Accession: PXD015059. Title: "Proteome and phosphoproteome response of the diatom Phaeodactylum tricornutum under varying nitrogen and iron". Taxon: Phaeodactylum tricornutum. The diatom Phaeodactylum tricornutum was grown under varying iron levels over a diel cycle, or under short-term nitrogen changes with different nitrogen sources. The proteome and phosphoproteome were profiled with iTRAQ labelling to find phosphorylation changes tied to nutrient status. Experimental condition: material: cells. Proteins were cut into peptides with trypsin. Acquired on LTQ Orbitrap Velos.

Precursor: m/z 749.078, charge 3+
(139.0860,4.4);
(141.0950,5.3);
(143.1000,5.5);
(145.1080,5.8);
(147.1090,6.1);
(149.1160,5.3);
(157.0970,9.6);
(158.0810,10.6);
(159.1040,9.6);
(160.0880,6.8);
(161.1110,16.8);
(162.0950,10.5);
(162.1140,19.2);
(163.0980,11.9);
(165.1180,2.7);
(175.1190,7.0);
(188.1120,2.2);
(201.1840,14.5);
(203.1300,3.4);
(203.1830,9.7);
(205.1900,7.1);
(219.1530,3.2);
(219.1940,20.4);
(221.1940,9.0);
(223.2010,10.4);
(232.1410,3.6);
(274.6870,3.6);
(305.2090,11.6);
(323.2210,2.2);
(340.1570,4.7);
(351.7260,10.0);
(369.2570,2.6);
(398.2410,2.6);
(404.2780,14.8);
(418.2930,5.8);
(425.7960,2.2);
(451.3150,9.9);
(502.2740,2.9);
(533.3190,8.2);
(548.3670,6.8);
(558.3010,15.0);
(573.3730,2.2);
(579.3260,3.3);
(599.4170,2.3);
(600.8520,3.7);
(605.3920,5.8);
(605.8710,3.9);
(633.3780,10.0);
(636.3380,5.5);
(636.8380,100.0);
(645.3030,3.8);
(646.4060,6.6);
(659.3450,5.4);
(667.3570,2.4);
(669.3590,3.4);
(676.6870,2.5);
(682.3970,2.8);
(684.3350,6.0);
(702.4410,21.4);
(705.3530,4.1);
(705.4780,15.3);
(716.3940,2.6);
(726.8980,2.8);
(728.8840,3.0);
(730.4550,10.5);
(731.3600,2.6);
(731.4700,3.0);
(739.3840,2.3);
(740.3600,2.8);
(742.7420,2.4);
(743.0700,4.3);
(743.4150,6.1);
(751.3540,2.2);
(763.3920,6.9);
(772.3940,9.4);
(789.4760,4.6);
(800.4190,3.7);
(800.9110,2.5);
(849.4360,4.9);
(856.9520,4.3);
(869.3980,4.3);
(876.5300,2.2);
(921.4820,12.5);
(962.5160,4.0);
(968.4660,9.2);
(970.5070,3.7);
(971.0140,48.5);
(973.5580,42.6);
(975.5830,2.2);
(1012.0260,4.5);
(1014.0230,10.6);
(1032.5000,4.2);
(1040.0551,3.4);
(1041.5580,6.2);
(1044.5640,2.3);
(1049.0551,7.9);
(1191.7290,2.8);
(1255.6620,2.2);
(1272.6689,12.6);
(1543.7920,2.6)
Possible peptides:
1) [iTRAQ8plex]-VEIPREEDPSSPGPK[iTRAQ8plex]: firm, 99%
PTMs: an iTRAQ 8-plex tag on the N-terminus and an iTRAQ 8-plex tag on K15; Bonds covered: 10 of 14; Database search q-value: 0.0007; Source protein: Letm1 RBD domain-containing protein (PHATRDRAFT_47193, B7G2T6); Order not shown by the fragments: P4-E7, P9-S10
Peaks accounted for:
| m/z | ion |
|---|---|
| 274.6870 | y2++ |
| 305.2090 | tag ion |
| 351.7260 | y4++ |
| 404.2780 | b1 |
| 451.3150 | y1 |
| 533.3190 | b2 |
| 548.3670 | y2 |
| 579.3260 | b7++ |
| 605.3920 | y3 |
| 636.8380 | b8++ |
| 646.4060 | b3 |
| 702.4410 | y4 |
| 728.8840 | b10++ |
| 743.0700 | p-H2O+++ |
| 743.4150 | p-NH3+++ |
| 763.3920 | b11-H2O++ |
| 772.3940 | b11++ |
| 789.4760 | y5 |
| 800.4190 | y12++ |
| 849.4360 | b13++ |
| 856.9520 | y13++ |
| 921.4820 | y14++ |
| 973.5580 | y7 |
| 1255.6620 | b8-NH3 |
| 1272.6689 | b8 |
| 1543.7920 | b11 |